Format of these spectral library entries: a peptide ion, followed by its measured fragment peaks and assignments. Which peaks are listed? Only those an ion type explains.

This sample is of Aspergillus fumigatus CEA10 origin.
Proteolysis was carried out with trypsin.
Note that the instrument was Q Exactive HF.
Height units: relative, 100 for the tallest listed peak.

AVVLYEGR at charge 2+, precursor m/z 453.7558
136.076;24.8 "immonium Y"
143.118;100.0 "a2"
171.113;48.1 "b2"
175.119;23.2 "y1"
232.139;41.2 "y2"
524.244;42.1 "y4"
637.332;60.2 "y5"
736.395;38.5 "y6"
Probability correct: 99%

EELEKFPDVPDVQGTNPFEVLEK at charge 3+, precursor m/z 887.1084
120.081;81.4 "immonium F"
129.102;69.8 "y1-H2O"
130.086;16.2 "y1-NH3"
147.113;39.4 "y1"
231.097;31.8 "a2"
241.081;20.7 "b2-H2O"
258.144;35.8 "y2-H2O"
259.091;38.4 "b2"
276.154;20.3 "y2"
312.155;100.0 "internal PDV"
354.165;23.3 "b3-H2O"
374.170;41.7 "internal PFE"
389.239;42.6 "y3"
440.212;37.3 "internal PDVQ"
459.226;17.0 "internal FPDV"
473.241;32.0 "internal PFEV"
488.313;32.4 "y4"
501.218;12.9 "b4"
524.238;9.5 "internal PDVPD"
586.326;11.6 "internal PFEVL"
617.352;15.3 "y5"
629.316;11.4 "b5"
715.369;13.8 "internal PFEVLE"
748.385;9.7 "a6"
758.367;35.1 "b6-H2O"
764.423;14.2 "y6"
776.380;47.1 "b6"
861.469;90.2 "y7"
970.449;19.6 "b8-H2O"
975.511;24.7 "y8"
988.459;13.0 "b8"
1059.534;12.1 "y9-NH3"
1069.515;24.3 "b9-H2O"
1076.560;15.3 "y9"
1087.529;38.3 "b9"
1116.549;10.0 "y10-NH3"
1133.585;54.8 "y10"
1244.611;17.5 "y11-NH3"
1299.610;19.2 "b11"
1398.684;10.0 "b12"
Probability correct: 99%

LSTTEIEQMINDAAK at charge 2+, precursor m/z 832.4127
129.102;67.3 "y1-H2O"
130.087;54.1 "y1-NH3"
147.113;67.6 "y1"
173.128;45.1 "a2"
183.112;34.6 "b2-H2O"
200.139;20.9 "y2-H2O"
201.123;55.6 "b2"
218.150;55.0 "y2"
258.109;31.9 "internal DAA"
284.160;58.0 "b3-H2O"
289.187;74.3 "y3"
301.115;90.8 "internal NDA"
314.134;61.8 "internal TTE-H2O"
332.144;23.2 "internal TTE"
344.183;22.2 "internal TEI"
371.138;19.0 "internal EQM-H2O"
371.191;22.9 "internal IEQ"
385.208;33.3 "b4-H2O"
386.204;23.9 "y4-H2O"
389.146;20.6 "internal EQM"
404.214;46.1 "y4"
419.177;31.6 "internal STTE"
474.200;16.7 "internal MIND"
514.251;29.2 "b5-H2O"
518.258;100.0 "y5"
532.258;19.7 "b5"
631.350;67.9 "y6"
762.378;67.3 "y7"
873.424;48.3 "y8-NH3"
890.436;49.5 "y8"
1001.463;28.6 "y9-H2O"
1019.477;99.6 "y9"
1132.565;62.8 "y10"
1362.633;19.9 "y12"
Probability correct: 99%